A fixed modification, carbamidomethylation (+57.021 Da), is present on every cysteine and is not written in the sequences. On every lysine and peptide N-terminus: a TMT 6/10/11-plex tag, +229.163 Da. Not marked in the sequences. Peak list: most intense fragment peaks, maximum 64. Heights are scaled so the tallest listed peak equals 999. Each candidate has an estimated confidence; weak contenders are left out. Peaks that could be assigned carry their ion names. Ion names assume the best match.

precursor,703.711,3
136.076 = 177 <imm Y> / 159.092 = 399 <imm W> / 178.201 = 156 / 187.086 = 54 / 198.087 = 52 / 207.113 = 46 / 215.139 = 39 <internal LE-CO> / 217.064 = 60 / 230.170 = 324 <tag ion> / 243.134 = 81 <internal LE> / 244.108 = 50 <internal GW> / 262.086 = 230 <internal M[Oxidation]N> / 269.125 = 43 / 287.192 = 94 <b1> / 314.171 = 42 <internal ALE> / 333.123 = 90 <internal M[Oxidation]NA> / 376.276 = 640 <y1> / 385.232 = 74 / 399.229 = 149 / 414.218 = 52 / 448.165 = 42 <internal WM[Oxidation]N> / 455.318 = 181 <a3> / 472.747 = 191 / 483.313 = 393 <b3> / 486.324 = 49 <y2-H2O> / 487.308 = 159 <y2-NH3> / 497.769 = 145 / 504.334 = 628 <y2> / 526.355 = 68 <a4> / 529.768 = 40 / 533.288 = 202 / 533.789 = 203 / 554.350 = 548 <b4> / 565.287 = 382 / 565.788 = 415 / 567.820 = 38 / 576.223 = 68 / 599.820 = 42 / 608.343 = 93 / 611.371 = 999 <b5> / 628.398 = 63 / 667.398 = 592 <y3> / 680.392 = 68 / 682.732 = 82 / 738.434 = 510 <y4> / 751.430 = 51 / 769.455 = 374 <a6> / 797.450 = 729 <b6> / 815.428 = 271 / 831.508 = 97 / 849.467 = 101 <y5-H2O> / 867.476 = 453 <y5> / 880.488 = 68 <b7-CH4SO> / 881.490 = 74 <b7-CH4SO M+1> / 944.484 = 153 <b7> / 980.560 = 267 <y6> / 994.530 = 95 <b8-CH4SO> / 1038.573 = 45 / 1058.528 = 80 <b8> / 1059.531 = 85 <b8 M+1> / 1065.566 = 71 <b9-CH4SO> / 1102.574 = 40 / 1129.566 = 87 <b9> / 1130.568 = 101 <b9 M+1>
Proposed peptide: GPVAGWM[Oxidation]NALEAYQK [firm, 99%]
Modified residues: oxidation on M7; Chemical formula: C90[13C]8H151N21[15N]2O26S; Theoretical neutral mass: 2108.1130 Da; Intensity explained: 74%; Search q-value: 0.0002; Protein match: Cytosolic non-specific dipeptidase (Cndp2, Q9D1A2); Organism: Mus musculus

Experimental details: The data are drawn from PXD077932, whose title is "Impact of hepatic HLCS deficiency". The sample analysed here came from Mus musculus. Proteolysis: trypsin. Tandem mass spectra were obtained on Orbitrap Fusion Lumos by means of HCD fragmentation.